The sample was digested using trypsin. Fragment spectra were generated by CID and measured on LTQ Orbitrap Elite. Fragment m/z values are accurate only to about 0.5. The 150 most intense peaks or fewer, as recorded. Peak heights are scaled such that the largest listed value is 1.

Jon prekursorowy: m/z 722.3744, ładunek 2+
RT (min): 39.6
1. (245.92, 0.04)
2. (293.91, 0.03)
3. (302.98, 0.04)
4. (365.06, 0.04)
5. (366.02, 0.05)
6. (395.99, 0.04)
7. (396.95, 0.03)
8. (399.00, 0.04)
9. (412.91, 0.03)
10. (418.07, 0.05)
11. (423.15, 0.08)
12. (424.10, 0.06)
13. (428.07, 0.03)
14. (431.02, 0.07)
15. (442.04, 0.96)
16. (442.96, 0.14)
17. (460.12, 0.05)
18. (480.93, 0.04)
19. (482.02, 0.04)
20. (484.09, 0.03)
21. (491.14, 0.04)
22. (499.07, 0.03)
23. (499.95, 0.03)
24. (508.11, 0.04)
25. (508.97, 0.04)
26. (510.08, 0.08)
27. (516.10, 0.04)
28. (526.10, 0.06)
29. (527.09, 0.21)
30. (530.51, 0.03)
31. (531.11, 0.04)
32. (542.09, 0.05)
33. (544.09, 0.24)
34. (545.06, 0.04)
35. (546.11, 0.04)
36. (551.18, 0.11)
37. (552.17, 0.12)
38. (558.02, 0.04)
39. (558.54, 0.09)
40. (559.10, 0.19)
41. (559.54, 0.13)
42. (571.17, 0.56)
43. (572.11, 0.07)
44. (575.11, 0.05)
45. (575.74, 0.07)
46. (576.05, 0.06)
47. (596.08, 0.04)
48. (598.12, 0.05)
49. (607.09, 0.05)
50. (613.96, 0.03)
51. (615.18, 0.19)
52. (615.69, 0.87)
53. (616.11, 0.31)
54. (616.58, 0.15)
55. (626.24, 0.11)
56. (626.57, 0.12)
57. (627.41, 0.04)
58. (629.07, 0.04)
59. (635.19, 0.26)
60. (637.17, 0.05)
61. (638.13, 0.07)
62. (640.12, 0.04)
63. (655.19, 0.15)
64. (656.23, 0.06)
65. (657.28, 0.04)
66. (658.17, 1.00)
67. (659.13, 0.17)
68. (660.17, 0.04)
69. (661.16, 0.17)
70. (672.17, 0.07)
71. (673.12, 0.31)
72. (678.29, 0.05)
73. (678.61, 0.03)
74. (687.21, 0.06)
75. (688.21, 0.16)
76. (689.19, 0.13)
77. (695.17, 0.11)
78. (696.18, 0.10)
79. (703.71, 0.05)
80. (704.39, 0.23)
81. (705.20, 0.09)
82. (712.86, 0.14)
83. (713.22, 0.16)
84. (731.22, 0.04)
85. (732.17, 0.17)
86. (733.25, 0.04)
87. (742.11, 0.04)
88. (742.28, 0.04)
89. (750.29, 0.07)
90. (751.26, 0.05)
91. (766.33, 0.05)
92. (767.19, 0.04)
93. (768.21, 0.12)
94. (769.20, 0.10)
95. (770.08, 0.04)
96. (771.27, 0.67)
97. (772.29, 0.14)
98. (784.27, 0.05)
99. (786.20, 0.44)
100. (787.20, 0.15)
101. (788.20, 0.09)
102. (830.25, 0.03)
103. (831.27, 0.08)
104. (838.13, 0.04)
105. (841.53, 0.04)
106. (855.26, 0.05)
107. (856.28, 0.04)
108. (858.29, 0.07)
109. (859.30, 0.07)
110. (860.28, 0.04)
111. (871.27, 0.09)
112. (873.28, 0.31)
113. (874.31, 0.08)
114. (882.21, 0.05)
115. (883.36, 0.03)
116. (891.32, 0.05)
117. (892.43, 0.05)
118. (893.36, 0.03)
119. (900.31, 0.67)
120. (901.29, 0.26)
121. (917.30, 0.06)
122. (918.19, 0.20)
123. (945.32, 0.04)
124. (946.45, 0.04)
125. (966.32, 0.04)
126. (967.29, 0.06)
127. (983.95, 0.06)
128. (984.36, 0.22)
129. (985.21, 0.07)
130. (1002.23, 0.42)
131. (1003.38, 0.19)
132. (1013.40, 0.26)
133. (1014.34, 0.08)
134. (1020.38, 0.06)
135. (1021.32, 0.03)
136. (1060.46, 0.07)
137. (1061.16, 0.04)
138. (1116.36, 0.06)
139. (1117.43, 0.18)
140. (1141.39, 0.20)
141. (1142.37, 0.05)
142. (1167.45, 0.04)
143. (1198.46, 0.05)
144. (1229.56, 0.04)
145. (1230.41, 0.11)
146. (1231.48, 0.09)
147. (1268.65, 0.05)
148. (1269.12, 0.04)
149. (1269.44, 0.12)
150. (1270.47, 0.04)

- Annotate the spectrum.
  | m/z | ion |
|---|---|
| 245.92 | y(2) +AR |
| 442.04 | y(4) +PV |
| 571.17 | y(5) +E |
| 658.17 | y(6) +S |
| 771.27 | y(7) +I |
| 900.31 | y(8) +E |
| 1013.40 | y(9) +L |
| 1141.39 | y(10) +Q |
| 635.19 | y(11)²⁺ +Q |
| 302.98 | b(3) +SSQ |
| 431.02 | b(4) +Q |
| 544.09 | b(5) +L |
| 673.12 | b(6) +E |
| 786.20 | b(7) +I |
| 873.28 | b(8) +S |
| 1002.23 | b(9) +E |
| 1198.46 | b(11) +PV |
| 526.10 | b(5)-H2O |
| 527.09 | b(5)-NH3 |
| 655.19 | b(6)-H2O |
| 768.21 | b(7)-H2O |
| 855.26 | b(8)-H2O |
| 984.36 | b(9)-H2O |
| 516.10 | a(5) |
| 1269.44 | b(12) or y(11) |
| 713.22 | precursor-H2O²⁺ |
| 442.96 | y(4) 13C |
| 545.06 | b(5) 13C |
| 572.11 | y(5) 13C |
| 656.23 | b(6)-H2O 13C |
| 659.13 | y(6) 13C |
| 772.29 | y(7) 13C |
| 787.20 | b(7) 13C |
| 874.31 | b(8) 13C |
| 901.29 | y(8) 13C |
| 1003.38 | b(9) 13C |
| 1014.34 | y(9) 13C |
| 1142.37 | y(10) 13C |

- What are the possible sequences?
  SSQQLEISEPVAR (prob. 99%)

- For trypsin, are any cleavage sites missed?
  Count: 0.

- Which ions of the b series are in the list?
  b3, b4, b5, b6, b7, b8, b9 and b11.

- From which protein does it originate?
  Apolipoprotein A1/A4/E domain-containing protein (A4A59_27465, A0A154IEI9, Rhizobium leguminosarum), residues 2128 to 2140; it is shared, with other genes numbering 21.